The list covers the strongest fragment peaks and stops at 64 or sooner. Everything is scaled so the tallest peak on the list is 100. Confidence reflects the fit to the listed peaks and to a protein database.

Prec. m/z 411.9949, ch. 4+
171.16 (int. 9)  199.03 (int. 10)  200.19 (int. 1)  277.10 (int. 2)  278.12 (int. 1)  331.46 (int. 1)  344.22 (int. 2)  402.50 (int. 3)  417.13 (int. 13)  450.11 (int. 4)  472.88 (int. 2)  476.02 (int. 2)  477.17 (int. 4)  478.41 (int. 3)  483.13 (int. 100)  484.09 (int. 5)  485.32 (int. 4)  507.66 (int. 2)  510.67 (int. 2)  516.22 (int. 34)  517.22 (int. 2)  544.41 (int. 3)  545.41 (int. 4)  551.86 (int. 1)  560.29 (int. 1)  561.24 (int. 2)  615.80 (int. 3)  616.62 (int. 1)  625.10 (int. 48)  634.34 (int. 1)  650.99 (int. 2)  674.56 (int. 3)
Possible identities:
1) VVVVPHKHDGVFIAK, probability 0.99
PTMs: none
Chemical formula: C78H125N21O18
Precursor mass error: -0.4 ppm
Explained intensity: 82%
Cleavages seen: 4 of 14
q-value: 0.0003
Residues the ladder does not order: P5-K15
Fragment annotation: 171.16 is a2 | 199.03 is b2 | 417.13 is y11^3 | 450.11 is y12^3 | 483.13 is y13^3 | 516.22 is y14^3 | 615.80 is y11-H2O^2 | 625.10 is y11^2 | 674.56 is y12^2

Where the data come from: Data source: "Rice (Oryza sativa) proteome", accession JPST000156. The analysed material came from Oryza sativa. Conditions of this sample: material: undifferentiated cultured cells; extract: tryptic digest. For digestion, trypsin was used. Mass spectrometer used: LTQ Orbitrap. The fragment scans are low resolution (about ±0.5 m/z).